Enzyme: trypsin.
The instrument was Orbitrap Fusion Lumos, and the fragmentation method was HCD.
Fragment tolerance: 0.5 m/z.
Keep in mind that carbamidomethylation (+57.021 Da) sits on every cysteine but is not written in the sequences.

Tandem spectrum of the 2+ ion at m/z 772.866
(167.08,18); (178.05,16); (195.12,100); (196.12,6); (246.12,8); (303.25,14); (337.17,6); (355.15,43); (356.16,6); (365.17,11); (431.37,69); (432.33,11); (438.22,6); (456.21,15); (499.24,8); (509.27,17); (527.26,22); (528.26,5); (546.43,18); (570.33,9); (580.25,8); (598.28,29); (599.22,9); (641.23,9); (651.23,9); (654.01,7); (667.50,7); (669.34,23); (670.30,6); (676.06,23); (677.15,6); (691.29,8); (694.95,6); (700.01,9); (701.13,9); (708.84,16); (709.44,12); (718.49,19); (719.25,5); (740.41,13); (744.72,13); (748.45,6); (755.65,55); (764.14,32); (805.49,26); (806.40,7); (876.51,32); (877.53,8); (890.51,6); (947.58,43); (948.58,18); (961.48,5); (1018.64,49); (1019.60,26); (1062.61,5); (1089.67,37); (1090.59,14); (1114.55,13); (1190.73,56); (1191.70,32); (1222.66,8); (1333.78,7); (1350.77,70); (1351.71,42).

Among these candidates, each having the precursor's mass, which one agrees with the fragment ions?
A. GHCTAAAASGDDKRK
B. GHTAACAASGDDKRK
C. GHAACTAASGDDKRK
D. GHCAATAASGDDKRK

A, sequence GHCTAAAASGDDKRK.

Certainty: 0.99
Identified fragments:
167.08 a2
195.12 b2
303.25 y2
337.17 b3-H2O
355.15 b3
356.16 b3+i
431.37 y3
432.33 y3+i
438.22 b4-H2O
456.21 b4
499.24 a5
509.27 b5-H2O
527.26 b5
528.26 b5+i
546.43 y4
570.33 a6
580.25 b6-H2O
598.28 b6
599.22 b6+i
669.34 b7
670.30 b7+i
676.06 y13²⁺
700.01 b14²⁺
718.49 y6
740.41 b8
744.72 y14²⁺
764.14 prec-H2O²⁺
805.49 y7
806.40 y7+i
876.51 y8
877.53 y8+i
947.58 y9
948.58 y9+i
1018.64 y10
1019.60 y10+i
1089.67 y11
1090.59 y11+i
1114.55 b12
1190.73 y12
1191.70 y12+i
1333.78 y13-NH3
1350.77 y13
1351.71 y13+i